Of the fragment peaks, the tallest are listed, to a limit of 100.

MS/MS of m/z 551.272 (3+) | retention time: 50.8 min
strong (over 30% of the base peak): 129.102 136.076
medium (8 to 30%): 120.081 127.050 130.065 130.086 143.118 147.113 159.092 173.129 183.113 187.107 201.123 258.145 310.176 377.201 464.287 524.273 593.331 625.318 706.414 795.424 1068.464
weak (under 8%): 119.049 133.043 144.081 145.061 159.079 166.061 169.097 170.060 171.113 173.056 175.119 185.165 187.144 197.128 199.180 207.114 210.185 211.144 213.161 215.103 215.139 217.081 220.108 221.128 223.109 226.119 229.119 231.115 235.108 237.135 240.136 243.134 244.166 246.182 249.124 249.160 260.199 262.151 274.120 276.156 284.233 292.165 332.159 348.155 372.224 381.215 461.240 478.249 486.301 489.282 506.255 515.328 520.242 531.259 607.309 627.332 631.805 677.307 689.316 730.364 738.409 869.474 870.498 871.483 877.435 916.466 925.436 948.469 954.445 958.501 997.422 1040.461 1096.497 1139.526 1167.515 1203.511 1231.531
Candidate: YKWSEYGLTFTEK
Est. probability: 99%
PTMs: none | Molecular formula: C79H110N16O23 | Theoretical neutral mass: 1650.7930 Da | Bonds covered: 10 of 12 | Protein: Voltage-dependent anion-selective channel protein 2 (RRG08_060825, A0AAE1DGC4) | Location: 91-103 | Protein's organism: Elysia crispata | Stretches of unproven order: Y1-K2, S4-E5
Fragment annotation: 136.076 Imm-Y, 129.102 y1-H2O, 625.318 y5, 147.113 y1, 120.081 Imm-F, 159.092 Imm-W, 130.086 y1-NH3, 377.201 y3, 795.424 y7, 524.273 y4, 258.145 y2-H2O, 276.156 y2, 738.409 y6, 292.165 b2, 478.249 b3, 531.259 int KWSE, 958.501 y8, 607.309 y5-H2O, 506.255 y4-H2O, 231.115 b3-NH3^2

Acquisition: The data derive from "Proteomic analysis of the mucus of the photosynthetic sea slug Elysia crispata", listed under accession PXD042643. The biological source of the sample is Elysia crispata. Enzyme: trypsin. Spectra from Q Exactive, fragmentation method HCD.